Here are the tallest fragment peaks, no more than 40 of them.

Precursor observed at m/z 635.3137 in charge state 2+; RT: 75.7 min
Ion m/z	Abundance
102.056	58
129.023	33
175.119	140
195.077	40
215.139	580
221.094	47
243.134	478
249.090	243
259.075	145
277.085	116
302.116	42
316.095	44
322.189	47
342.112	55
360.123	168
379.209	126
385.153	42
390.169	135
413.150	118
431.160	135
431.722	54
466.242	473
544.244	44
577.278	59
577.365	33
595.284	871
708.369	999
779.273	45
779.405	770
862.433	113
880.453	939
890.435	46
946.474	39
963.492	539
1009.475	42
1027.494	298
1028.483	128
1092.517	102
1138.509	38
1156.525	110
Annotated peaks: {"immonium E": 102.06, "y1": 175.12, "a2": 215.14, "internal M[Oxidation]T-CO": 221.09, "b2": 243.13, "internal M[Oxidation]T": 249.09, "internal EM[Oxidation]-H2O": 259.08, "internal EM[Oxidation]": 277.09, "y2": 322.19, "y3": 379.21, "b3": 390.17, "y8-H2O++": 431.72, "y4": 466.24, "b5-H2O": 544.24, "y5-H2O": 577.28, "y5": 595.28, "y6": 708.37, "y7": 779.41, "y8": 880.45, "y9-CH4SO": 963.49, "y9-H2O": 1009.48, "y9": 1027.49, "y10": 1156.53}
Leading candidate: IEM[Oxidation]TAIESGFR
Assignment confidence: 0.99
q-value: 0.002
Source protein: Mitotic checkpoint serine/threonine-protein kinase bub-1 (bub-1, Q21776)
Location: 132-142
Precursor neutral mass: 1268.613 Da
Stretches of unproven order: none

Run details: Sample origin: Caenorhabditis elegans. Sample details: material: embryo extract; genotype: endogenous GFP-tagged BUB-1; treatment: GFP nanobody pull-down. Enzyme: trypsin. The measurements were made on Q Exactive Plus.